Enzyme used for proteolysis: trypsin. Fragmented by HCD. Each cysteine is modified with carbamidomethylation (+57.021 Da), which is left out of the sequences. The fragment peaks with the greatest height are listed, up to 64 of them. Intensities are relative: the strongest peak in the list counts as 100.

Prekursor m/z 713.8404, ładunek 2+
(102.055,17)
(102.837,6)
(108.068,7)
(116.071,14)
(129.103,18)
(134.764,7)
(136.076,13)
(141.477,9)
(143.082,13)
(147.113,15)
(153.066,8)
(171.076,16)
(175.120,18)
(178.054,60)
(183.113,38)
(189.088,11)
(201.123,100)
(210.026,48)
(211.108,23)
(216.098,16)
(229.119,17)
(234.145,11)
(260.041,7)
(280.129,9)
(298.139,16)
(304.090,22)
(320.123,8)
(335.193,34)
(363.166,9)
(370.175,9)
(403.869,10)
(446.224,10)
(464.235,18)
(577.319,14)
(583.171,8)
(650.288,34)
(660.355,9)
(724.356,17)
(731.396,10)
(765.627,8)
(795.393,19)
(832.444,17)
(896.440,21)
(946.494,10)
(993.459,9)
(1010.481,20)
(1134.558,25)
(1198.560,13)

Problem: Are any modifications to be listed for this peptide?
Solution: Yes - oxidation on M8 and deamidation on Q10.

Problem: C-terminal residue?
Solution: Lysine, K.

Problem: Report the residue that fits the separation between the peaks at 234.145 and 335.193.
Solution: The spacing of 101.048 matches threonine (T), whose residue mass is 101.048.

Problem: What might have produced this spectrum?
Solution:
#1 EVSTNTAM[+15.9949]IQ[+0.9840]TSK (0.99)

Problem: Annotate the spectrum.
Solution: y1 (147.113); y2 (234.145); y3 (335.193); y4 (464.235); y5 (577.319); y6 (724.356); y7 (795.393); y8 (896.440); y9 (1010.481); y11 (1198.560); b2 (229.119); y1-H2O (129.103); y4-H2O (446.224); y6-CH4SO (660.355); y7-CH4SO (731.396); y8-CH4SO (832.444); y9-NH3 (993.459); y11-CH4SO (1134.558); b2-H2O (211.108); b3-H2O (298.139); a1 (102.055); a2 (201.123); int. ST-H2O (171.076); int. ST (189.088); int. TN (216.098)

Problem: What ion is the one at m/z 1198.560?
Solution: m/z 1198.560 = y11; the last 11 residues (STNTAMIQTSK), charge 1+.

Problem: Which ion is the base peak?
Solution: m/z 201.123 corresponds to a2, i.e. the first 2 residues (EV), charge 1+, minus CO.